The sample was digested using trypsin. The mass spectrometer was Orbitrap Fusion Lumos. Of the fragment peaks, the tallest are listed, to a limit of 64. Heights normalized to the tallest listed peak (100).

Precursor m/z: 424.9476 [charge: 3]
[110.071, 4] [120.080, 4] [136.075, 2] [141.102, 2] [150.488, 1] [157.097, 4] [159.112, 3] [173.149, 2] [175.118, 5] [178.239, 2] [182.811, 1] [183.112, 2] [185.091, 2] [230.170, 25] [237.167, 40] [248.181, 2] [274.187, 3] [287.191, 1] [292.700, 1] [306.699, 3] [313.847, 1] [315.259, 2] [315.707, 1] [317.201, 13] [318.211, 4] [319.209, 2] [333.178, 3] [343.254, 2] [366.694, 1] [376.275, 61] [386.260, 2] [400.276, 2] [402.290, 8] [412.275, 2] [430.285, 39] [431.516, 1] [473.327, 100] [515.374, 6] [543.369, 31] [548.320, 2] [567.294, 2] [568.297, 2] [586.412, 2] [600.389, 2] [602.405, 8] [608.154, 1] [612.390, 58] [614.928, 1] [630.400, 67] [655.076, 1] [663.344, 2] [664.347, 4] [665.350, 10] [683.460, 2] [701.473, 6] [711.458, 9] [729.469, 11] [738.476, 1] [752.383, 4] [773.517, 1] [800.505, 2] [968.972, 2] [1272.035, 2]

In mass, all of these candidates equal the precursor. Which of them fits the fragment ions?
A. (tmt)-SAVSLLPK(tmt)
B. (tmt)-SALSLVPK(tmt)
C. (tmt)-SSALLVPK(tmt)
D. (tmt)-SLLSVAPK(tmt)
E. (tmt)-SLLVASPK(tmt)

The answer is D, (tmt)-SLLSVAPK(tmt).

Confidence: secure, 99%
Fragment ions: {"230.17": "intact tag", "237.17": "y2++", "317.20": "b1", "376.28": "y1", "402.29": "a2", "412.28": "b2-H2O", "430.29": "b2", "473.33": "y2", "515.37": "a3", "543.37": "b3", "602.41": "a4", "612.39": "b4-H2O", "630.40": "b4", "701.47": "a5", "711.46": "b5-H2O", "729.47": "b5", "800.51": "b6"}